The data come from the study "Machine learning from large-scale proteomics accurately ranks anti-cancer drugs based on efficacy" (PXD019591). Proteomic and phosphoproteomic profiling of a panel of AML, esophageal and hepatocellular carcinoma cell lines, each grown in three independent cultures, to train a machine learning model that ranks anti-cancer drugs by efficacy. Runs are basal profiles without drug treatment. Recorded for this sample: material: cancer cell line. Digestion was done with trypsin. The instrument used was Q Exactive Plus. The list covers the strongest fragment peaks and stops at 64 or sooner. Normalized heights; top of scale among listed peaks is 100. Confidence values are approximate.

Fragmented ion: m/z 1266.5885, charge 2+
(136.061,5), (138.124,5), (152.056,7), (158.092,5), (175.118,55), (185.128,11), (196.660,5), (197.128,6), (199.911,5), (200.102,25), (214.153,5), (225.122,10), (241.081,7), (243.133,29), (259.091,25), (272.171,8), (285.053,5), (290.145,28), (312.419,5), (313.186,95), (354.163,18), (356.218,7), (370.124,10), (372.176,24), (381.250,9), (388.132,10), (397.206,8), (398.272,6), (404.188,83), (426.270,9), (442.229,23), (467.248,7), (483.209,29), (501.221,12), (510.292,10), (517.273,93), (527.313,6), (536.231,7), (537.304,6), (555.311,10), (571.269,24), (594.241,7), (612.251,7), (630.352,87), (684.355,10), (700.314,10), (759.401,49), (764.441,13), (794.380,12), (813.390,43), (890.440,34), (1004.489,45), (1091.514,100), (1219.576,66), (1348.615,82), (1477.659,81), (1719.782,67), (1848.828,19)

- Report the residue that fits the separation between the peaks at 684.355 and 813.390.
  Delta = 129.035; match: glutamate (E) (residue mass 129.043).

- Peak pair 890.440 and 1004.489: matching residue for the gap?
  Measured gap 114.049 versus residue mass 114.043: a match to asparagine (N).

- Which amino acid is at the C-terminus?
  R = arginine.

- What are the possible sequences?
  IAQLEEELEEEQSNMELLNDR
Reliability: confident

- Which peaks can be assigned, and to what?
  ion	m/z
y1-NH3	158.092
y1	175.118
b2	185.128
int AQ	200.102
int LE-H2O	225.122
int EE-H2O	241.081
int LE	243.133
int EE	259.091
y2	290.145
b3	313.186
int LEE-H2O	354.163
int ELL	356.218
int EEE-H2O	370.124
int LEE	372.176
int EEE	388.132
y3	404.188
b4	426.270
int AQLE	442.229
int LEEE	501.221
y4	517.273
b5-H2O	537.304
b5	555.311
y5	630.352
b6	684.355
y6	759.401
b7	813.390
y7	890.440
y8	1004.489
y9	1091.514
y10	1219.576
y11	1348.615
y12	1477.659
y14	1719.782
y15	1848.828

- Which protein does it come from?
  Myosin-10 (MYH10, P35580), residues 1738 to 1758.